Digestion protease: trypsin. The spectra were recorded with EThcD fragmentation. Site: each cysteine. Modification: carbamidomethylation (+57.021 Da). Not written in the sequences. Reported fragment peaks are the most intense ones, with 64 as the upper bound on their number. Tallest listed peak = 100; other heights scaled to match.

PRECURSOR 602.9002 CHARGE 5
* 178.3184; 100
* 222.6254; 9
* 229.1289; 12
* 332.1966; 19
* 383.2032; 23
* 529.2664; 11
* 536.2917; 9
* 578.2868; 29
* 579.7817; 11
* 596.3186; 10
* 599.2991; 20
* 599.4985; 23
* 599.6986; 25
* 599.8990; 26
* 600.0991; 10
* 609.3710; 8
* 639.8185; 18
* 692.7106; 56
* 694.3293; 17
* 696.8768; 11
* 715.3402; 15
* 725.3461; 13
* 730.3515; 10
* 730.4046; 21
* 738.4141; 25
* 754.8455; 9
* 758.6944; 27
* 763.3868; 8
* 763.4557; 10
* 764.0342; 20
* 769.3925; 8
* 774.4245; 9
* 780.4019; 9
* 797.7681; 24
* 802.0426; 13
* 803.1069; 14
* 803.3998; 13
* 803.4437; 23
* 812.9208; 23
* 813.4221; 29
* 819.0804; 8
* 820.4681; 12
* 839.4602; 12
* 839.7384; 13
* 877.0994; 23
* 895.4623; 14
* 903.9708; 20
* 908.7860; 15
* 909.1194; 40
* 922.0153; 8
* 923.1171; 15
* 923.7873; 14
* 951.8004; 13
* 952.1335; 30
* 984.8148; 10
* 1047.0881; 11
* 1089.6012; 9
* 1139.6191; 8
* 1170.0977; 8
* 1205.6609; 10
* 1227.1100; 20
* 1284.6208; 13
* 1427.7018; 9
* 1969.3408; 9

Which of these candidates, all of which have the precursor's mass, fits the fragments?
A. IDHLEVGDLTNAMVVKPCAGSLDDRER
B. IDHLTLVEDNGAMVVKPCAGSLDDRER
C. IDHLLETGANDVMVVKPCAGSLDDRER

Option C, IDHLLETGANDVMVVKPCAGSLDDRER.

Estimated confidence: 99%
Ions assigned:
- z3 2+, 222.63
- c3, 383.20
- z14 3+, 529.27
- y15 3+, 578.29
- precursor-H2O 5+, 599.30
- precursor-NH3 5+, 599.50
- precursor-NH3 5+ isotope, 599.70
- precursor-NH3 5+ 2nd isotope, 599.90
- precursor-NH3 5+ 3rd isotope, 600.10
- c5, 609.37
- b12 2+, 639.82
- z12 2+, 694.33
- y20 3+, 730.35
- c6, 738.41
- z21 3+, 758.69
- c14 2+, 763.39
- y21 3+, 764.03
- y6, 803.40
- c15 2+, 812.92
- c15 2+ isotope, 813.42
- c7, 839.46
- z24 3+, 877.10
- c25 3+, 908.79
- c25 3+ isotope, 909.12
- c26 3+, 951.80
- c26 3+ isotope, 952.13
- c23 2+, 1227.11
- c24 2+, 1284.62